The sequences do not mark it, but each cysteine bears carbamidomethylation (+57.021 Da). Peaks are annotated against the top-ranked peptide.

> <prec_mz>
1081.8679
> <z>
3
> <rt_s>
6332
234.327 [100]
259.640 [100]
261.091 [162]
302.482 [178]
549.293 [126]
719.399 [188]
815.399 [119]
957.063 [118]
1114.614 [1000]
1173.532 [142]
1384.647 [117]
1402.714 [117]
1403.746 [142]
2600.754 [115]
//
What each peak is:
549.293,y5
719.399,y7
1114.614,y11
1402.714,y14
815.399,b8
1173.532,b12
261.091,internal-ME
Potential peptides:
  VAGVDMLEGEDGPLVMEVNSSPGLQGIETATK, 60%
Observed mass: 3242.582 Da

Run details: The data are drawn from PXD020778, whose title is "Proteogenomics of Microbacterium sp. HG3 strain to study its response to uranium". The sample analysed here came from Microbacterium sp. Recorded for this sample: strain: HG3. Cleavage enzyme: trypsin. For these measurements the instrument was Q Exactive HF.